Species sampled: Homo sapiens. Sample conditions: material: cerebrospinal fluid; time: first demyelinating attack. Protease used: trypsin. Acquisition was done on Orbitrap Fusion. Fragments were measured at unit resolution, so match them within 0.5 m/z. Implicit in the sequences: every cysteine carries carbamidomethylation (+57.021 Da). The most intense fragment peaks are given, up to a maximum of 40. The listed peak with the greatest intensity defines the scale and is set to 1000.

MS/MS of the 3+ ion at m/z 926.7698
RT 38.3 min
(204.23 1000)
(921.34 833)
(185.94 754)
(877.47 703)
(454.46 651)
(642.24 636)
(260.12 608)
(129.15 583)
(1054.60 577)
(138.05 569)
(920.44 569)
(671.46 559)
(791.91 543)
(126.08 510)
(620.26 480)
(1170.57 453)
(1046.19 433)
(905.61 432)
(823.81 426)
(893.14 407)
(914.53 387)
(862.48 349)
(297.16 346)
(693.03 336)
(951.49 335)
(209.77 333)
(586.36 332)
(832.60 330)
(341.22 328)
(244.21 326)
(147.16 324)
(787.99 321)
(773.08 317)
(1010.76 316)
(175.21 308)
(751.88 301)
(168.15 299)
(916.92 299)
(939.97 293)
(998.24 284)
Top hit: KVQYESSEPADFKVDEDGM[Oxidation]VYAVR
Confidence: 90%
Modifications: oxidation on M19
Elemental formula: C121H184N30O43S
Theoretical neutral mass: 2777.2854 Da
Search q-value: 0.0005
Order taken from the database: K1-Y4, E5-E8, P9-D11, F12-V14, E16-V23
Interpreted peaks:
mz,ion
260.12,b(4)++
1170.57,y(10)
914.53,y(16)++
862.48,b(15)++
951.49,b(8)
773.08,y(13)++
175.21,y(1)